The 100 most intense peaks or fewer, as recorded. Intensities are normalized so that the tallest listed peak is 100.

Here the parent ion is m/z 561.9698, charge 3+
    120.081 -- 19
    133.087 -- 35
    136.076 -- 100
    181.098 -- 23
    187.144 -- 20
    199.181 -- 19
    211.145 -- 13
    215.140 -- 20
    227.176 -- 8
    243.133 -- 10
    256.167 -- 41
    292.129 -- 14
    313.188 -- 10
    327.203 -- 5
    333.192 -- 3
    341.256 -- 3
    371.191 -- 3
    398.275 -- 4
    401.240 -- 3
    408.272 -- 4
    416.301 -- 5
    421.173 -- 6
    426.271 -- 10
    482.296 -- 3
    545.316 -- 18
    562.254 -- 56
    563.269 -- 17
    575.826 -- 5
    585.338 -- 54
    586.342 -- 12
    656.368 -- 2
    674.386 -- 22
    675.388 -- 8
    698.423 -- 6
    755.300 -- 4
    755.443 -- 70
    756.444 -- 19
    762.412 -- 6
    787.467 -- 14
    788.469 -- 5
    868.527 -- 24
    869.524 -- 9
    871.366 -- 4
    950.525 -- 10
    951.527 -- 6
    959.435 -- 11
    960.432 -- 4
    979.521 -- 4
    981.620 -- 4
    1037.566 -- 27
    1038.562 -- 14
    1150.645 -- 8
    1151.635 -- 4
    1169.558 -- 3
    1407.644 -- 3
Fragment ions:
m/z 416.301: y3 +IKR
m/z 674.386: y5 +EE
m/z 787.467: y6 +I
m/z 950.525: y7 +Y
m/z 1037.566: y8 +S
m/z 1150.645: y9 +I
m/z 575.826: y9^2
m/z 292.129: b2 +YQ
m/z 421.173: b3 +E
m/z 656.368: y5-H2O
m/z 371.191: int. QEI
m/z 136.076: immonium Y
m/z 675.388: y5 isotope
m/z 788.469: y6 isotope
m/z 951.527: y7 isotope
m/z 1038.562: y8 isotope
Likeliest peptide: YQEIISYIEEIKR
Estimated probability: 99%
Modifications: none; Calculated monoisotopic mass: 1682.8879 Da; Mass error: -0.2 ppm; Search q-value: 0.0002; Source protein: Filament assembling protein, putative (PF3D7_0803200, Q8IAN2); Location: 657-669; Protein's organism: Plasmodium falciparum; Measured neutral mass: 1682.888 Da; Stretches of unproven order: Y1-Q2, I11-R13
Looks chimeric with: AALIGIPEALR, 2+, precursor 562.35. Ions: b3 256.167, b5 426.271, y5 585.338, y6 698.423, y7 755.443, y8 868.527

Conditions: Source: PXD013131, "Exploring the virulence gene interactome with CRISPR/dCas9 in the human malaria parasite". The sample was obtained from Plasmodium falciparum 3D7. Conditions of this sample: strain: 3D7. enzyme=trypsin. The spectra come from Q Exactive HF-X, and fragmentation was by HCD.